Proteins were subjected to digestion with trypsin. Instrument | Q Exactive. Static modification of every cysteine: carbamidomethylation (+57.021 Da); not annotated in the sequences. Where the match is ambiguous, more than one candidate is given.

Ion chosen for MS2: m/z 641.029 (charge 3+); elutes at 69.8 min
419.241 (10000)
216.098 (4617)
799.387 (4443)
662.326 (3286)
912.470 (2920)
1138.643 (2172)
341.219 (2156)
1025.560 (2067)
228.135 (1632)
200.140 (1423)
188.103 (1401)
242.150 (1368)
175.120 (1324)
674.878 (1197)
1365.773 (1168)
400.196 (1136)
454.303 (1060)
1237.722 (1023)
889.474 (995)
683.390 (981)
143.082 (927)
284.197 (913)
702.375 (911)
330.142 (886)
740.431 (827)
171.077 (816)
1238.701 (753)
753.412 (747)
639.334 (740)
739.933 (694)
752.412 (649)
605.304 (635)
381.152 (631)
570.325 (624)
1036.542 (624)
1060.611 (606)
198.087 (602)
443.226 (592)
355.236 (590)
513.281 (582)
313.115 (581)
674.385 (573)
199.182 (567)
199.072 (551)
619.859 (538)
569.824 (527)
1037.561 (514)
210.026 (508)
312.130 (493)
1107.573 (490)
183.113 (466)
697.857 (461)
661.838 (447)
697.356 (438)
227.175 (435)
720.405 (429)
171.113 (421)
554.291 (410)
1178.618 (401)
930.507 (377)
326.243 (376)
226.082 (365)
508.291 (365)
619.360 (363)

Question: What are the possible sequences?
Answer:
1. NTNLIQVLLLHGADPFR | 99%

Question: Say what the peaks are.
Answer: 175.12: y1+, 188.10: a2+, 198.09: b2-H2O+, 199.07: b2-NH3+, 199.18: int. LI-CO, 200.14: int. NL-CO, 216.10: b2+, 227.18: int. LI, 228.14: int. NL, 242.15: int. IQ, 312.13: b3-H2O+, 313.12: b3-NH3+, 326.24: int. VLL, 330.14: b3+, 341.22: int. NLI, 355.24: int. LIQ, 381.15: int. HGAD, 400.20: y7++, 419.24: y3+, 443.23: b4+, 454.30: int. LIQV, 513.28: y9++, 569.82: y10++, 570.33: y10++ M+1, 605.30: y5+, 619.36: y11++, 619.86: y11++ M+1, 662.33: y6+, 674.39: y12-H2O++, 674.88: y12-NH3++, 683.39: y12++, 739.93: y13++, 740.43: y13++ M+1, 799.39: y7+, 912.47: y8+, 1025.56: y9+, 1138.64: y10+, 1237.72: y11+, 1365.77: y12+

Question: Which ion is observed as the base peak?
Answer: The identity of the m/z 419.241 peak is y3+: the last 3 residues (PFR), charge 1+.

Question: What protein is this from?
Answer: PH domain-containing protein (FUG_LOCUS540, A0A2H3G0A5, Gibberella zeae), residues 308 to 324.

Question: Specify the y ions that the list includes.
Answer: y1, y3, y5, y6, y7, y8, y9, y10, y11, y12 and y13.

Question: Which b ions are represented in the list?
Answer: b2, b3 and b4.